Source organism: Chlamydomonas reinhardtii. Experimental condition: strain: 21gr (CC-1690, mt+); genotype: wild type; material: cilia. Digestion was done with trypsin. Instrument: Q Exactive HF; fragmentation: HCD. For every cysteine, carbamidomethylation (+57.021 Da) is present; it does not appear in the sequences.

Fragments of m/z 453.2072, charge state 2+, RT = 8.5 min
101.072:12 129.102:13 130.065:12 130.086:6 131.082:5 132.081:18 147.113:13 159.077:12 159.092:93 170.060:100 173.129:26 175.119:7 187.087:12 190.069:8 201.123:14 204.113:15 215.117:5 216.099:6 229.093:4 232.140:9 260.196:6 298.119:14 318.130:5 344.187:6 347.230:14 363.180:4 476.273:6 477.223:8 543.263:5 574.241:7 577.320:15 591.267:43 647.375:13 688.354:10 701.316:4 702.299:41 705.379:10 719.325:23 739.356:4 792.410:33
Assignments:
| m/z | ion |
|---|---|
| 175.119 | y1 |
| 232.140 | y2 |
| 363.180 | y3 |
| 477.223 | y4 |
| 591.267 | y5 |
| 719.325 | y6 |
| 215.117 | y2-17 |
| 574.241 | y5-17 |
| 702.299 | y6-17 |
| 298.119 | b2-17 |
| 101.072 | Imm-Q |
| 159.092 | Imm-W |
Ranking:
1. WQNNMGR | 0.99
Modified residues: none | Molecular formula: C37H56N14O11S | Monoisotopic mass: 904.3974 Da | Mass error: +2.7 ppm | Bonds covered: 6 of 6 | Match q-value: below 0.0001 | Observed mass: 904.400 Da | Stretches of unproven order: none